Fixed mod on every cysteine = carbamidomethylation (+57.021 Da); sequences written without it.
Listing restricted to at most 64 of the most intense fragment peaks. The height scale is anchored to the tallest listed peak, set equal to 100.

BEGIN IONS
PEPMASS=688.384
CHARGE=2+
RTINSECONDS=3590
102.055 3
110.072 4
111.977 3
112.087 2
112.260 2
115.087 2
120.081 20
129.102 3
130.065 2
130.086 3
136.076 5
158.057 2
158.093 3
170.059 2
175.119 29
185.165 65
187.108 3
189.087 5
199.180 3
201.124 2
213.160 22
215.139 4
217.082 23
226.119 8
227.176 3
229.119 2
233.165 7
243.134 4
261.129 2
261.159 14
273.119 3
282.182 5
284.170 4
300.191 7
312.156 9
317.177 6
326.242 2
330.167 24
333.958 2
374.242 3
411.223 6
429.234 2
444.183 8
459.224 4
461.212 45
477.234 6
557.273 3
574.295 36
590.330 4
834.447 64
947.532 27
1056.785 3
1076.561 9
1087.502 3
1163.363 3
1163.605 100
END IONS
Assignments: 1163.605 y10 | 185.165 a2 | 834.447 y7 | 461.212 y4 | 574.295 y5 | 175.119 y1 | 947.532 y8 | 330.167 internal-SEL | 217.082 internal-SE | 213.160 b2 | 120.081 immonium F | 261.159 internal-LF | 312.156 internal-SEL-18 | 444.183 y4-17 | 233.165 internal-LF-28 | 300.191 b3 | 411.223 b4-18 | 477.234 internal-SELF | 189.087 internal-SE-28 | 282.182 b3-18 | 243.134 internal-EL | 215.139 internal-EL-28 | 374.242 internal-LFL | 199.180 internal-LI-28 | 273.119 y2-17 | 187.108 internal-VS | 102.055 immonium E | 557.273 y5-17 | 158.093 y1-17 | 227.176 internal-LI | 112.087 immonium R-17 | 429.234 b4
Rank 1: LVSELFLIGNDR, probability 99%
Modifications: none; Molecular formula: C62H102N16O19; Bonds covered: 7 of 11; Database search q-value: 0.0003; Protein: Phosphate acetyltransferase (pta, S6A3H8); Protein positions: 40-51; Order not fixed by the main ion series: L1-V2, F6-L7, G9-D11

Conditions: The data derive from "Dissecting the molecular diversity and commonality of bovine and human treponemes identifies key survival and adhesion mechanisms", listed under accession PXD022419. Sample details: organism: Treponema pedis; material: cell pellet. The peptides come from proteins digested with trypsin. The experiment used Q Exactive as its mass spectrometer.